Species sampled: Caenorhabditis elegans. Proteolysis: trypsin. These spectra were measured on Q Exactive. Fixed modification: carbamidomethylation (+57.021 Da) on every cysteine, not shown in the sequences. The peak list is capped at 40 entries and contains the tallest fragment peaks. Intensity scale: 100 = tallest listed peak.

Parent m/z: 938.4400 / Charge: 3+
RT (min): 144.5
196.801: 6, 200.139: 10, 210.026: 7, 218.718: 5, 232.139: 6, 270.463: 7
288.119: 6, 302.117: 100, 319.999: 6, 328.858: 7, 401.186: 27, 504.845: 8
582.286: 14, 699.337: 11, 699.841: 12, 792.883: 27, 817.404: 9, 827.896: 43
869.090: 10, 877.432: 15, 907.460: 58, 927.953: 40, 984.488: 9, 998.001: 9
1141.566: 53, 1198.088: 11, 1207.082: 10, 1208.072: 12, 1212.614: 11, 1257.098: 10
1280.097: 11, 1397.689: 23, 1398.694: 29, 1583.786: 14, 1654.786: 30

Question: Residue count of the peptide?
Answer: Length: 25 residues.

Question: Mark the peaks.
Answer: 582.286 y5, 907.460 y8, 1141.566 y10, 1212.614 y11, 1397.689 y13, 699.337 y13^2, 1583.786 y14, 1654.786 y15, 827.896 y15^2, 877.432 y16^2, 927.953 y17^2, 984.488 y18^2, 1207.082 y22^2, 302.117 b2, 401.186 b3, 1198.088 y22-H2O^2, 699.841 y13^2 isotope, 1398.694 y13 isotope

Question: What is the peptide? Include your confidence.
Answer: {"(ac)-MQVNSEDITVAWGQAPHPLDSQYGK": "confident, 99%"}

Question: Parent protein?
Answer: Protein Skeletor (CELE_F20D1.3, Q93535), residues 1 to 25.

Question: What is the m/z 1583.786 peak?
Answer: The ion at m/z 1583.786 is y14, corresponding to the last 14 residues (WGQAPHPLDSQYGK), charge 1+.

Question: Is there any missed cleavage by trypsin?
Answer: Zero missed sites.

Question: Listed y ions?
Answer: y5, y8, y10, y11, y13, y14, y15, y16, y17, y18 and y22.